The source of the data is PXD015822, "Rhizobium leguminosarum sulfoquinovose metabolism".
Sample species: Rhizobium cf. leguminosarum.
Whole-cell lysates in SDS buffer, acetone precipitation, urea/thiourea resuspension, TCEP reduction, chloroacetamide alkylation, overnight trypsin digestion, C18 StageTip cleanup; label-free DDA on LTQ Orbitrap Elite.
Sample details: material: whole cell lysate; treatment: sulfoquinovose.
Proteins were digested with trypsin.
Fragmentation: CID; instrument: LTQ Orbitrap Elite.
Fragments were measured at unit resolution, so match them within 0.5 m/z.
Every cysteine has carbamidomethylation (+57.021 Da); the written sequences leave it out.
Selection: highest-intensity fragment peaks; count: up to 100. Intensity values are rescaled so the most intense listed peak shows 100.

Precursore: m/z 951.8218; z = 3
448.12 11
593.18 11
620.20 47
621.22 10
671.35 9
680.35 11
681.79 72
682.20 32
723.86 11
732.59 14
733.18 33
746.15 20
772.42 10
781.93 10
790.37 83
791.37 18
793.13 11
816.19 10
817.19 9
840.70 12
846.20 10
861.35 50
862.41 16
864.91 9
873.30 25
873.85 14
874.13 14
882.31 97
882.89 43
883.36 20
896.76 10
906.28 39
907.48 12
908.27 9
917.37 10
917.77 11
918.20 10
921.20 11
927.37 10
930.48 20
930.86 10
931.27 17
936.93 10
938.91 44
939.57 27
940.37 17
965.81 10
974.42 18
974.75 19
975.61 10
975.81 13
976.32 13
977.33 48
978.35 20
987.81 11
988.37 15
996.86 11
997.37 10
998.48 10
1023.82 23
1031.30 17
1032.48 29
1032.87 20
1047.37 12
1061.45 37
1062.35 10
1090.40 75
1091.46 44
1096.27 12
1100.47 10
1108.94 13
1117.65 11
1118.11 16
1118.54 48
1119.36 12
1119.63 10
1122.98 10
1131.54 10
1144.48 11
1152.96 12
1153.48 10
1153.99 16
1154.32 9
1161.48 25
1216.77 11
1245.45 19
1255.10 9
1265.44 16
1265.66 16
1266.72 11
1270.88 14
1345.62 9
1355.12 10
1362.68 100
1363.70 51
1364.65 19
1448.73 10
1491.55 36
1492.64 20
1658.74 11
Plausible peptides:
* AKDYDEALAIANDTPFGLSAGIATTSLK - firm, 98%
PTMs: none
Precursor error: -0.3 ppm
Matched intensity: 59%
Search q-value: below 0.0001
Neutral mass: 2852.444 Da
Order taken from the database: A1-D5, E6-A7, N12-D13, L18-S19, T25-K28
Ion assignments: 448.12: y4; 620.20: y6; 733.18: y7; 790.37: y8; 861.35: y9; 1061.45: y11; 1118.54: y12; 1265.44: y13; 1362.68: y14; 681.79: y14++; 732.59: y15++; 882.31: y18++; 938.91: y19++; 974.42: y20++; 593.18: b5; 793.13: b7; 906.28: b8; 977.33: b9; 1090.40: b10; 1161.48: b11; 1491.55: b14; 746.15: b14++; 896.76: b17++; 996.86: b19++; 1032.48: b20++; 1117.65: b22++; 1152.96: b23++; 1100.47: y12-H2O; 621.22: y6 isotope; 791.37: y8 isotope; 862.41: y9 isotope; 907.48: b8 isotope; 978.35: b9 isotope; 1062.35: y11 isotope; 1091.46: b10 isotope; 1119.36: y12 isotope; 1363.70: y14 isotope; 1492.64: b14 isotope